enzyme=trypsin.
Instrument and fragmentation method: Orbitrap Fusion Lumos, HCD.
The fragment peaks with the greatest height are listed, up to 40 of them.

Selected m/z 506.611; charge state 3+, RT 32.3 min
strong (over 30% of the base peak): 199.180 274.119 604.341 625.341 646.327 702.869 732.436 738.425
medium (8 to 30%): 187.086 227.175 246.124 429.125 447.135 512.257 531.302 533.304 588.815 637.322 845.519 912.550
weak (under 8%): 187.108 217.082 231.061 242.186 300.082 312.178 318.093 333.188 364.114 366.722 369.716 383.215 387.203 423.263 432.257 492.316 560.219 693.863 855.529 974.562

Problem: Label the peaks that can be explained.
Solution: 333.188 is y(3)+, 432.257 is y(4)+, 533.304 is y(5)+, 604.341 is y(6)+, 732.436 is y(7)+, 366.722 is y(7)++, 845.519 is y(8)+, 423.263 is y(8)++, 974.562 is y(9)+, 531.302 is y(10)++, 588.815 is y(11)++, 646.327 is y(12)++, 702.869 is y(13)++, 227.175 is b(2)+, 637.322 is y(12)-H2O++, 693.863 is y(13)-H2O++, 199.180 is a(2)+, 217.082 is internal SE, 231.061 is internal DD, 242.186 is internal LK, 300.082 is internal DDS-H2O, 318.093 is internal DDS, 447.135 is internal DDSE

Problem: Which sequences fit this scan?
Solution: IIDDSELKATVASR, confident

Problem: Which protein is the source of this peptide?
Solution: Glutamate synthase [NADH] (CTHT_0008270, G0S005, Chaetomium thermophilum), residues 469 to 482.

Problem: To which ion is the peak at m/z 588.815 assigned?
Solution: The identity of the m/z 588.815 peak is y(11)++: the last 11 residues (DSELKATVASR), charge 2+.

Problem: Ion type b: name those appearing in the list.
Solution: b2.

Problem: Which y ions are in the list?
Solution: y3, y4, y5, y6, y7, y8, y9, y10, y11, y12 and y13.